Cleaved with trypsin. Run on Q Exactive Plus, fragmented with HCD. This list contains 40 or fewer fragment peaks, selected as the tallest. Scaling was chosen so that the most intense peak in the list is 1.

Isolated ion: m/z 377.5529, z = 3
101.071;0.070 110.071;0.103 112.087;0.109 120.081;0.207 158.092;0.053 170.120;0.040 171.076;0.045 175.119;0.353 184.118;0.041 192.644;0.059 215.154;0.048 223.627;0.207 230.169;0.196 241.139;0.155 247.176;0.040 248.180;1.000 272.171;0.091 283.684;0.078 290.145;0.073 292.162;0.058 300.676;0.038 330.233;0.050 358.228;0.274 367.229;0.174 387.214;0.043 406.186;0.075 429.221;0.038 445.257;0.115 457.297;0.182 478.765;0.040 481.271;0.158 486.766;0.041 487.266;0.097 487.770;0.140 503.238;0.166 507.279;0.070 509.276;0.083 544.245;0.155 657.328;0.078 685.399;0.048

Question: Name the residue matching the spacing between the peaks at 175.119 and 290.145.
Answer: The observed gap, 115.026, agrees with the residue mass of aspartate (D), 115.027.

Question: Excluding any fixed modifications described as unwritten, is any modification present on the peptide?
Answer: Yes, it bears a TMT 6/10/11-plex tag on the N-terminus.

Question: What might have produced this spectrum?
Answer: (tmt)-QVLDRDR - very strong

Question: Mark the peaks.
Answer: y1 (175.119), y2 (290.145), y3++ (223.627), y6++ (387.214), b1 (358.228), b2 (457.297), b4 (685.399), b6++ (478.765), y1-NH3 (158.092), y3-NH3 (429.221), y4-NH3 (544.245), y5-NH3 (657.328), a1 (330.233), imm. Q (101.071), imm. R-NH3 (112.087), intact tag (230.169)

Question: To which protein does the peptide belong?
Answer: Regulatory protein VirG (D0Y83_04220, A0A222EQP3), residues 178 to 184.

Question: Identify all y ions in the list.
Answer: y1, y2, y3 and y6.

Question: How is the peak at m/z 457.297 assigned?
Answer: Ion b2 is the peak at m/z 457.297: the first 2 residues (QV), charge 1+.

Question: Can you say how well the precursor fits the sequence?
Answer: Theoretical m/z 377.5542; mass error -3.3 ppm.